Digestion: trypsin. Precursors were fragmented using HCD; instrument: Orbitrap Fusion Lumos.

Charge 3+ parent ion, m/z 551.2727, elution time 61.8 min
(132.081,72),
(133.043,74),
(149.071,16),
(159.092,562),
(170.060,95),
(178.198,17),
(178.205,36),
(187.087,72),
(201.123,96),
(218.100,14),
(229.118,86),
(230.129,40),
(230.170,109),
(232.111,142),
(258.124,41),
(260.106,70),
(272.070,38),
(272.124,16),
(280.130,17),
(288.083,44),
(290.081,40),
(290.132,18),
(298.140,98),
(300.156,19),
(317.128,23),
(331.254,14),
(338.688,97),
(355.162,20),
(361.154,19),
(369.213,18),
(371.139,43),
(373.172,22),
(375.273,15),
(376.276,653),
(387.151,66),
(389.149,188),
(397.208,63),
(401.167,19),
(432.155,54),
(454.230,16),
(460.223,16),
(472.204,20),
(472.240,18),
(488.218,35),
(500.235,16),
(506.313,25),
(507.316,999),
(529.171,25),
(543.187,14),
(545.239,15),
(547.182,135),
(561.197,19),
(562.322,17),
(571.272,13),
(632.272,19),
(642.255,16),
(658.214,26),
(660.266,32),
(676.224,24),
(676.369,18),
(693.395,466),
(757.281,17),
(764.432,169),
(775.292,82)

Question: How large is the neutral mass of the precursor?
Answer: The m/z less the proton mass (1.00728), all multiplied by 3, is 1650.796 Da.

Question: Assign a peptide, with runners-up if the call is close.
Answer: VEC[Carbamidomethyl]VGDDIAWMK[TMT6plex] (prob. 0.99)

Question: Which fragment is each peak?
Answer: 133.043 = C(cam) immonium, 159.092 = W immonium, 201.123 = a2, 229.118 = b2, 230.129 = internal-AW-CO, 230.170 = tag ion, 232.111 = internal-C[Carbamidomethyl]V-CO, 258.124 = internal-AW, 260.106 = internal-C[Carbamidomethyl]V, 272.070 = internal-EC[Carbamidomethyl]-H2O, 272.124 = internal-VGD, 288.083 = internal-GDD, 290.081 = internal-EC[Carbamidomethyl], 300.156 = internal-DIA, 317.128 = internal-C[Carbamidomethyl]VG, 338.688 = y3-NH3 2+, 361.154 = a3, 371.139 = b3-H2O, 376.276 = y1, 387.151 = internal-VGDD, 389.149 = b3, 401.167 = internal-GDDI, 432.155 = internal-C[Carbamidomethyl]VGD, 460.223 = a4, 488.218 = b4, 507.316 = y2, 545.239 = b5, 632.272 = a6, 642.255 = b6-H2O, 660.266 = b6, 676.369 = y3-NH3, 693.395 = y3, 757.281 = b7-H2O, 764.432 = y4, 775.292 = b7

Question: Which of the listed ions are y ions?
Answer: y1, y2, y3 and y4.